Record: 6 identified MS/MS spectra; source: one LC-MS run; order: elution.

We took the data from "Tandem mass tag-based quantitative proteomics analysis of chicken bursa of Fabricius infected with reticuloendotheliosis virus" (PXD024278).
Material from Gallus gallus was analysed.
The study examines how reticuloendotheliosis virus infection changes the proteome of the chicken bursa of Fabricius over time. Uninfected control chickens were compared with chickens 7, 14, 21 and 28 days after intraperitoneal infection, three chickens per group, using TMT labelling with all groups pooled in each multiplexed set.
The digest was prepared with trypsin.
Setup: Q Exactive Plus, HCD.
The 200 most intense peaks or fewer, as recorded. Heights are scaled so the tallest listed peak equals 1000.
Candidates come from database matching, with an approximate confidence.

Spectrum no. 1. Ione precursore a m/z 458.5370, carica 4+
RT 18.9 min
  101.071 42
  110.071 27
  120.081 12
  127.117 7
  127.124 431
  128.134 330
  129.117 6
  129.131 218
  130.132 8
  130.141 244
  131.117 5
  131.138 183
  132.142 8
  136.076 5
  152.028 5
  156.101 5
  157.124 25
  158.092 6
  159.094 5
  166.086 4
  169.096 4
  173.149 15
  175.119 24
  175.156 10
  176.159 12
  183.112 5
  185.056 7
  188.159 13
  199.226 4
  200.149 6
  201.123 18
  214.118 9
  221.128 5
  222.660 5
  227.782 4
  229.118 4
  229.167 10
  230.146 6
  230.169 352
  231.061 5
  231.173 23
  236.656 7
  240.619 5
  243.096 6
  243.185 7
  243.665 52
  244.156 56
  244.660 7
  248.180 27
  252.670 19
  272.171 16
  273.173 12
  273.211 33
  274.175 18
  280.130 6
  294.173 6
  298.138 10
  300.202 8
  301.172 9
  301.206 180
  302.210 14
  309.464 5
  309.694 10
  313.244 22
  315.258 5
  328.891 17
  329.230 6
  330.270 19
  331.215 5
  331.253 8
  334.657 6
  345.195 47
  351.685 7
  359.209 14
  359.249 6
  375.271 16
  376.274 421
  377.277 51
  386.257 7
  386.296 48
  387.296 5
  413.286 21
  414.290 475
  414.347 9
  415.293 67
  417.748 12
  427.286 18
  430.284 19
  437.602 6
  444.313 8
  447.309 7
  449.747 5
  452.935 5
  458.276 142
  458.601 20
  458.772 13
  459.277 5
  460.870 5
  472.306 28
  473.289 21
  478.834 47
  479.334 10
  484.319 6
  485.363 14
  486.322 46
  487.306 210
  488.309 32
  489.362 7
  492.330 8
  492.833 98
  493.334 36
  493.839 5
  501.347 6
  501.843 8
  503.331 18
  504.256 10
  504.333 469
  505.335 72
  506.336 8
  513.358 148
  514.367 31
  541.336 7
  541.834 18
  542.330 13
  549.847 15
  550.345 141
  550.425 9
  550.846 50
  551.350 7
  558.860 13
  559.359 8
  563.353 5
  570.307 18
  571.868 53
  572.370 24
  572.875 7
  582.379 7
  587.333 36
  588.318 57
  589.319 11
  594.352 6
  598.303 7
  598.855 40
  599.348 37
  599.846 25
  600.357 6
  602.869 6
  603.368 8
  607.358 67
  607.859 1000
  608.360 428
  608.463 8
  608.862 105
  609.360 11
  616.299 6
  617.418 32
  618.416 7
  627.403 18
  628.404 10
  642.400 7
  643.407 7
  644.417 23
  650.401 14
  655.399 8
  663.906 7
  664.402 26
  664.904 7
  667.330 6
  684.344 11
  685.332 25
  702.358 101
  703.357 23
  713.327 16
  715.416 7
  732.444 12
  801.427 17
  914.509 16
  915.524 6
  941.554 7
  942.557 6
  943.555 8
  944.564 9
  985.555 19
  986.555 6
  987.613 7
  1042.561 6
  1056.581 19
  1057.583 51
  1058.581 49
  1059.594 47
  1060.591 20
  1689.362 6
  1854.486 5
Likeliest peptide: [TMT6plex]-ALVNK[TMT6plex]DDIQK[TMT6plex]
Match confidence: 0.99
Peak labels:
  101.071 Q immonium
  127.124 tag reporter
  128.134 tag reporter
  129.131 tag reporter
  130.132 tag reporter
  130.141 tag reporter
  131.138 tag reporter
  132.142 tag reporter 13C
  201.123 DI-CO internal
  214.118 VN internal
  229.118 DI internal
  230.169 cleaved tag
  231.061 DD internal
  231.173 cleaved tag 13C
  244.156 y2-NH3^2+
  244.660 y2-NH3^2+ 13C
  252.670 y2^2+
  273.211 a1
  301.206 b1
  302.210 b1 13C
  359.249 y1-NH3
  376.274 y1
  377.277 y1 13C
  386.296 a2
  387.296 a2 13C
  414.290 b2
  415.293 b2 13C
  444.313 NK[TMT6plex]-CO internal
  472.306 NK[TMT6plex] internal
  473.289 y8^3+
  484.319 b5-NH3^2+
  485.363 a3
  486.322 y2-H2O
  487.306 y2-NH3
  488.309 y2-NH3 13C
  492.833 b5^2+
  493.334 b5^2+ 13C
  493.839 b5^2+ 13C2
  504.333 y2
  505.335 y2 13C
  506.336 y2 13C2
  513.358 b3
  541.336 b6-H2O^2+
  541.834 b6-NH3^2+
  550.345 b6^2+
  550.846 b6^2+ 13C
  551.350 b6^2+ 13C2
  587.333 NK[TMT6plex]D internal
  588.318 K[TMT6plex]DD internal
  589.319 K[TMT6plex]DD internal 13C
  594.352 y6-NH3^2+
  598.855 b7-H2O^2+
  599.348 b7-NH3^2+
  599.846 b7-NH3^2+ 13C
  602.869 y6^2+
  603.368 y6^2+ 13C
  607.859 b7^2+
  608.360 b7^2+ 13C
  608.862 b7^2+ 13C2
  609.360 b7^2+ 13C3
  617.418 y3
  618.416 y3 13C
  627.403 b4
  628.404 b4 13C
  655.399 b8-H2O^2+
  664.402 b8^2+
  664.904 b8^2+ 13C
  702.358 NK[TMT6plex]DD internal
  703.357 NK[TMT6plex]DD internal 13C
  715.416 y4-NH3
  732.444 y4

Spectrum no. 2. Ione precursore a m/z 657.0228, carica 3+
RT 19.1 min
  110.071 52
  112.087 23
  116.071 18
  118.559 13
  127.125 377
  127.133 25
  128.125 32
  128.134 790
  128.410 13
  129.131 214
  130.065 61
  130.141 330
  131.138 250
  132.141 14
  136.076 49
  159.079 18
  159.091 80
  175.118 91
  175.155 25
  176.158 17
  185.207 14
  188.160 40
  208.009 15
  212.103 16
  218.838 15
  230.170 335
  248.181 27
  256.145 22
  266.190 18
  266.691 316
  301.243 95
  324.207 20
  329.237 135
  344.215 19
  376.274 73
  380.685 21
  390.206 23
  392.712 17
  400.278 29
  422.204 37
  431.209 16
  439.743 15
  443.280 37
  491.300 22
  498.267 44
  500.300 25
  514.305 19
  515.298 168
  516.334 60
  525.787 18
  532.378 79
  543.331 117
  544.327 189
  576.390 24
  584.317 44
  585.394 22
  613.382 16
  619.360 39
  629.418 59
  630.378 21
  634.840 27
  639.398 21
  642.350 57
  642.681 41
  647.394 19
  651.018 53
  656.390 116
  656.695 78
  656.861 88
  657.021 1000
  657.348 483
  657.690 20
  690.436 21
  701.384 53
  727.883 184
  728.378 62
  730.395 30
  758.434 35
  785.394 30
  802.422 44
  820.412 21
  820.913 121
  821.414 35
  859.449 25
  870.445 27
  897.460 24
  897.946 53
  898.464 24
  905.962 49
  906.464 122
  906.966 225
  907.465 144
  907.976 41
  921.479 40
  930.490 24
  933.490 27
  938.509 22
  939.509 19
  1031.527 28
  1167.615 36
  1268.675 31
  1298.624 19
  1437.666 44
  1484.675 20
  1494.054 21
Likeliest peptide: [TMT6plex]-VADWTGATYQDK[TMT6plex]R
Match confidence: 0.99
Peak labels:
  112.087 R-NH3 immonium
  127.125 tag reporter
  127.133 tag reporter
  128.125 tag reporter
  128.134 tag reporter
  129.131 tag reporter
  130.141 tag reporter
  131.138 tag reporter
  132.141 tag reporter 13C
  136.076 Y immonium
  159.091 W immonium
  175.118 y1
  230.170 cleaved tag
  266.691 y2^2+
  301.243 a1
  324.207 y3^2+
  329.237 b1
  400.278 b2
  515.298 b3
  532.378 y2
  584.317 y8^2+
  630.378 y3-NH3
  634.840 y9^2+
  647.394 y3
  651.018 prec-H2O^3+
  657.021 prec^3+
  701.384 b4
  727.883 y10^2+
  728.378 y10^2+ 13C
  758.434 y4-NH3
  785.394 y11^2+
  802.422 b5
  820.913 y12^2+
  821.414 y12^2+ 13C
  859.449 b6
  921.479 y5-NH3
  930.490 b7
  938.509 y5
  939.509 y5 13C
  1031.527 b8
  1167.615 y8
  1268.675 y9
  1437.666 b11

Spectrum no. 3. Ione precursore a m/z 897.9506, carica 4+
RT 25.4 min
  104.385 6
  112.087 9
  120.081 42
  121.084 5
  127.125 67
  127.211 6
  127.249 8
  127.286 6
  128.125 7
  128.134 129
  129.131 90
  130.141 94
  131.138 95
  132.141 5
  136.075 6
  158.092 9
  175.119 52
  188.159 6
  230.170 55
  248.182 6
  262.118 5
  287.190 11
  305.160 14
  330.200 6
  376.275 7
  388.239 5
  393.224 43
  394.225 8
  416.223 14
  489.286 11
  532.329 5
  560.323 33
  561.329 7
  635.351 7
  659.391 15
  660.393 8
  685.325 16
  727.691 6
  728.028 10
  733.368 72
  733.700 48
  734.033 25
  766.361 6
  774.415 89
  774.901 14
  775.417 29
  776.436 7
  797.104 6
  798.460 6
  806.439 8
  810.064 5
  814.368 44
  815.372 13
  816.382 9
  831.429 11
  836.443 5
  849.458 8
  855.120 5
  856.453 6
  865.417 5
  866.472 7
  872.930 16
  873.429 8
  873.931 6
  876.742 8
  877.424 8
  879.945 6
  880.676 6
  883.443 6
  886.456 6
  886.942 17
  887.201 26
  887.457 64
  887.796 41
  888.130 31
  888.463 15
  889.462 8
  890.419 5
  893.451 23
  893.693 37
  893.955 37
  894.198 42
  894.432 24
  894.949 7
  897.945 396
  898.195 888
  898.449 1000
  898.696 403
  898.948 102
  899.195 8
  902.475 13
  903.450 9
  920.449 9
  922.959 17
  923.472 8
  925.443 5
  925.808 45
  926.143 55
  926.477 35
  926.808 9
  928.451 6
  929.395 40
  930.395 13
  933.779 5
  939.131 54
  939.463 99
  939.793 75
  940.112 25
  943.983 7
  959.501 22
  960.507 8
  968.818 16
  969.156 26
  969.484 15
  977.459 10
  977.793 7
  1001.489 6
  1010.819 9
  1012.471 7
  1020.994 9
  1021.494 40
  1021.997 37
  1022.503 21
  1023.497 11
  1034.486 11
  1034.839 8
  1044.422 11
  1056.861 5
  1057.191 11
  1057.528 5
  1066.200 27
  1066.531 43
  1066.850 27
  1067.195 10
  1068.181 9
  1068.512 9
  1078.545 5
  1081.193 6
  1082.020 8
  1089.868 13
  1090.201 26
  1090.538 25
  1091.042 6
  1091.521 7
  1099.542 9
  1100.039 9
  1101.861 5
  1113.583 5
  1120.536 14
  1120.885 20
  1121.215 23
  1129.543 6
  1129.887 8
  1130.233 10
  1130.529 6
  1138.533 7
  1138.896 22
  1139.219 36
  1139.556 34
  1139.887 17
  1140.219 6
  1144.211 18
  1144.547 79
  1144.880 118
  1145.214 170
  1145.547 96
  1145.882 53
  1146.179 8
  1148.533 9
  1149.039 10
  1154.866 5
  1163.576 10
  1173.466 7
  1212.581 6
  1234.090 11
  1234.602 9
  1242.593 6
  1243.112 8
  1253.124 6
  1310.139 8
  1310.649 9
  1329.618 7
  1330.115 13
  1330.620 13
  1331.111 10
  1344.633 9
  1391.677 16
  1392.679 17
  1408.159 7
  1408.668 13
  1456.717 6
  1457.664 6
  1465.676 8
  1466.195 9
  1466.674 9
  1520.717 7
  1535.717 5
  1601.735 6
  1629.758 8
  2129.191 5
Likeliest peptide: [TMT6plex]-GTTAVDGAGFGIDRPAELTK[TMT6plex]EDDEYEAFR
Match confidence: 0.99
Peak labels:
  112.087 R-NH3 immonium
  120.081 F immonium
  121.084 F immonium 13C
  127.125 tag reporter
  128.125 tag reporter
  128.134 tag reporter
  129.131 tag reporter
  130.141 tag reporter
  131.138 tag reporter
  132.141 tag reporter 13C
  136.075 Y immonium
  158.092 y1-NH3
  175.119 y1
  230.170 cleaved tag
  262.118 GFG internal
  287.190 b1
  305.160 y2-NH3
  388.239 b2
  393.224 y3
  394.225 y3 13C
  489.286 b3
  532.329 a4
  560.323 b4
  561.329 b4 13C
  659.391 b5
  660.393 b5 13C
  685.325 y5
  733.368 y16^3+
  733.700 y16^3+ 13C
  734.033 y16^3+ 13C2
  774.415 b6
  775.417 b6 13C
  814.368 y6
  815.372 y6 13C
  816.382 y6 13C2
  831.429 b7
  849.458 b16-H2O^2+
  872.930 y12^2+
  873.429 y12^2+ 13C
  873.931 y12^2+ 13C2
  877.424 y20^3+
  887.457 b22^3+
  887.796 b22^3+ 13C
  888.130 b22^3+ 13C2
  888.463 b22^3+ 13C3
  893.451 prec-H2O^4+
  893.693 prec-NH3^4+
  897.945 prec^4+
  898.195 prec^4+ 13C
  898.449 prec^4+ 13C2
  898.696 prec^4+ 13C3
  902.475 b8
  922.959 b17^2+
  925.808 b23^3+
  926.143 b23^3+ 13C
  926.477 b23^3+ 13C2
  926.808 b23^3+ 13C3
  928.451 y13-H2O^2+
  929.395 y7
  930.395 y7 13C
  939.131 y23^3+
  939.463 y23^3+ 13C
  939.793 y23^3+ 13C2
  959.501 b9
  960.507 b9 13C
  968.818 b24^3+
  969.156 b24^3+ 13C
  969.484 b24^3+ 13C2
  977.459 y24^3+
  977.793 y24^3+ 13C
  1012.471 y15-H2O^2+
  1021.494 y15^2+
  1021.997 y15^2+ 13C
  1022.503 y15^2+ 13C2
  1044.422 y8
  1066.200 b26^3+
  1066.531 b26^3+ 13C
  1089.868 b27^3+
  1090.201 b27^3+ 13C
  1090.538 b27^3+ 13C2
  1099.542 y16^2+
  1100.039 y16^2+ 13C
  1138.896 b28^3+
  1148.533 y17-NH3^2+
  1149.039 y17-NH3^2+ 13C
  1163.576 b11
  1173.466 y9
  1391.677 b13
  1392.679 b13 13C
  1408.159 y23^2+
  1408.668 y23^2+ 13C
  1456.717 y24-H2O^2+
  1465.676 y24^2+

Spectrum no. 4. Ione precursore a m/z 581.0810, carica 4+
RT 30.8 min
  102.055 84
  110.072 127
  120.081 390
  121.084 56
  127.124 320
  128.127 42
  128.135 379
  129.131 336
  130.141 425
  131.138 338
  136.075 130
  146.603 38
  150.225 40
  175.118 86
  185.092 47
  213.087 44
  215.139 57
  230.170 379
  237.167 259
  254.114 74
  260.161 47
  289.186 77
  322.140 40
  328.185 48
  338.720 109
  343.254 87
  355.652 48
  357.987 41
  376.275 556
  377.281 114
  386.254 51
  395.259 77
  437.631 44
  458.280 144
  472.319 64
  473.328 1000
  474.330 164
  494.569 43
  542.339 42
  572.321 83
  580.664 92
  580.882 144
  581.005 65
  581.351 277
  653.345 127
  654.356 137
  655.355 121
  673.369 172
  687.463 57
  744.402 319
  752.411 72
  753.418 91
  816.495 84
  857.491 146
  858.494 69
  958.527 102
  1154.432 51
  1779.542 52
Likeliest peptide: [TMT6plex]-LDNTALTPSSYIETLPK[TMT6plex]
Match confidence: 0.99
Peak labels:
  102.055 E immonium
  127.124 tag reporter
  128.127 tag reporter
  128.135 tag reporter
  129.131 tag reporter
  130.141 tag reporter
  131.138 tag reporter
  136.075 Y immonium
  185.092 PS internal
  215.139 LT internal
  230.170 cleaved tag
  237.167 y2^2+
  343.254 b1
  376.275 y1
  377.281 y1 13C
  458.280 b2
  473.328 y2
  474.330 y2 13C
  572.321 b3
  673.369 b4
  687.463 y4
  744.402 b5
  816.495 y5
  857.491 b6
  858.494 b6 13C
  958.527 b7

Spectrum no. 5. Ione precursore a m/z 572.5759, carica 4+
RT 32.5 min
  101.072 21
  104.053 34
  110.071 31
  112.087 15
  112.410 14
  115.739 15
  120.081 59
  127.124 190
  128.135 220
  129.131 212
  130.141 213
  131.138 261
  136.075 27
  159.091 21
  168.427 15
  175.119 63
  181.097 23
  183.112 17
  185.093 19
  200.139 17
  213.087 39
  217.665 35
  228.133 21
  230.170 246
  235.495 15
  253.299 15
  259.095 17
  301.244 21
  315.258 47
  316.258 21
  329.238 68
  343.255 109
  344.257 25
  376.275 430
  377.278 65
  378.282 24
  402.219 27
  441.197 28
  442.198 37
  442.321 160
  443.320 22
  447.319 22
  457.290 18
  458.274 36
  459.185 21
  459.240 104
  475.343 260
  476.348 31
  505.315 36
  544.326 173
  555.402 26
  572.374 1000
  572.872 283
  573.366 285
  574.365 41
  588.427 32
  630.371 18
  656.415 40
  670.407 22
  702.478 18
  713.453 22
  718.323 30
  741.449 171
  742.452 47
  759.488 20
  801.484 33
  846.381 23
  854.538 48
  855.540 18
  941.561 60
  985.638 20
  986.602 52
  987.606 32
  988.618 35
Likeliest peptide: [TMT6plex]-VLMPALSPTMEEGNIVK[TMT6plex]
Match confidence: 0.99
Peak labels:
  104.053 M immonium
  127.124 tag reporter
  128.135 tag reporter
  129.131 tag reporter
  130.141 tag reporter
  131.138 tag reporter
  185.093 SP internal
  200.139 NI-CO internal
  228.133 NI internal
  230.170 cleaved tag
  301.244 a1
  329.238 b1
  376.275 y1
  377.278 y1 13C
  378.282 y1 13C2
  442.321 b2
  443.320 b2 13C
  475.343 y2
  476.348 y2 13C
  588.427 y3
  670.407 b4
  702.478 y4
  713.453 a5
  741.449 b5
  742.452 b5 13C
  759.488 y5
  854.538 b6
  855.540 b6 13C
  941.561 b7

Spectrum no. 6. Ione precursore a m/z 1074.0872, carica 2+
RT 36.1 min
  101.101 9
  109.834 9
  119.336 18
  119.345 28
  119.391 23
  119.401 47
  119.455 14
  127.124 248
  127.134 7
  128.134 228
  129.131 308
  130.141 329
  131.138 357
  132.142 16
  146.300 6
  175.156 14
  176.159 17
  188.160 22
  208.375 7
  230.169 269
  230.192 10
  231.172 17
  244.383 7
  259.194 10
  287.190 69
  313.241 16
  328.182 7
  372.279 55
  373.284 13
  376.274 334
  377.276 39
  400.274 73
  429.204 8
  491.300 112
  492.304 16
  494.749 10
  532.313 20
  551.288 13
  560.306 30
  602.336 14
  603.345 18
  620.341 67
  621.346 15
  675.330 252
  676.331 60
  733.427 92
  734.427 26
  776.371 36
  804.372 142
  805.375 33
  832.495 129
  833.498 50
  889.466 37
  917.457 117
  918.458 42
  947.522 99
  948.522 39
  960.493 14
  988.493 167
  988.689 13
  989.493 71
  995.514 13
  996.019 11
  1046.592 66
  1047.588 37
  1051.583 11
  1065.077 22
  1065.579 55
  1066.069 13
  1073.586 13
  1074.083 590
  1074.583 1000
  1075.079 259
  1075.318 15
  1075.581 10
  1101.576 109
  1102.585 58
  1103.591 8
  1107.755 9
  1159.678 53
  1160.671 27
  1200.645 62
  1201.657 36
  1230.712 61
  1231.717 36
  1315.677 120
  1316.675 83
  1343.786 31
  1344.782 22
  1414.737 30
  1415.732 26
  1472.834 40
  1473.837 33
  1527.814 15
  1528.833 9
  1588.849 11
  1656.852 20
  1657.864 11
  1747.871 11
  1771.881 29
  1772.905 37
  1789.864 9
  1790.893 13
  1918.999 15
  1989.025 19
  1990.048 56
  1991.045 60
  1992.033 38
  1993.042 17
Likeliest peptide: [TMT6plex]-GLC[Carbamidomethyl]DELALVDVLEDK[TMT6plex]
Match confidence: 0.99
Peak labels:
  127.124 tag reporter
  127.134 tag reporter
  128.134 tag reporter
  129.131 tag reporter
  130.141 tag reporter
  131.138 tag reporter
  132.142 tag reporter 13C
  230.169 cleaved tag
  231.172 cleaved tag 13C
  259.194 a1
  287.190 b1
  328.182 LVD internal
  372.279 a2
  373.284 a2 13C
  376.274 y1
  377.276 y1 13C
  400.274 b2
  491.300 y2
  492.304 y2 13C
  532.313 a3
  560.306 b3
  602.336 y3-H2O
  620.341 y3
  621.346 y3 13C
  675.330 b4
  676.331 b4 13C
  733.427 y4
  734.427 y4 13C
  804.372 b5
  805.375 b5 13C
  832.495 y5
  833.498 y5 13C
  889.466 a6
  917.457 b6
  918.458 b6 13C
  947.522 y6
  948.522 y6 13C
  960.493 a7
  988.493 b7
  989.493 b7 13C
  1046.592 y7
  1047.588 y7 13C
  1065.077 prec-H2O^2+
  1065.579 prec-NH3^2+
  1073.586 a8
  1074.083 prec^2+
  1074.583 prec^2+ 13C
  1075.079 prec^2+ 13C2
  1075.581 prec^2+ 13C3
  1101.576 b8
  1102.585 b8 13C
  1103.591 b8 13C2
  1159.678 y8
  1160.671 y8 13C
  1200.645 b9
  1201.657 b9 13C
  1230.712 y9
  1231.717 y9 13C
  1315.677 b10
  1316.675 b10 13C
  1343.786 y10
  1344.782 y10 13C
  1414.737 b11
  1415.732 b11 13C
  1472.834 y11
  1473.837 y11 13C
  1527.814 b12
  1656.852 b13
  1657.864 b13 13C
  1771.881 b14